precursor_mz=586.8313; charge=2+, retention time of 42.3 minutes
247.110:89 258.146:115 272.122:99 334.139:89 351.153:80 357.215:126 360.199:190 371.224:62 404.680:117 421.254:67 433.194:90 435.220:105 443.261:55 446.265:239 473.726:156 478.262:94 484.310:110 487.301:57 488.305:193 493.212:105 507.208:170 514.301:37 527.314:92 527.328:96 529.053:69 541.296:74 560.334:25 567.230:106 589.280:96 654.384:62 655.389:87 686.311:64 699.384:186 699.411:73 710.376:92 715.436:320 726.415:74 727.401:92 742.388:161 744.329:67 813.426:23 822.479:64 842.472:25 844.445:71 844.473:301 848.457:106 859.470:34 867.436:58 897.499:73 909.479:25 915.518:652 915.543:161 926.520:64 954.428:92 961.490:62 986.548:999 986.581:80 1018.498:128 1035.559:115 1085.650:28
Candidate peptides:
1) SVAAEGVIIADK: fairly high, 90%
Modified residues: none | Error: +2.7 ppm | Bonds covered: 5 of 11 | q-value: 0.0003 | Precursor neutral mass: 1171.648 Da
Annotation: 258.146 (b3); 446.265 (y4); 715.436 (y7); 727.401 (b8); 822.479 (b9-H2O); 844.473 (y8); 897.499 (y9-H2O); 915.518 (y9); 986.548 (y10)

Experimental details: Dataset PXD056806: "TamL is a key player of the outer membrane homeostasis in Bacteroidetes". Taxon: Flavobacterium johnsoniae. Conditions of this sample: medium: CYE medium. Digestion of the proteins employed trypsin. The mass spectrometer used for acquisition was timsTOF Pro.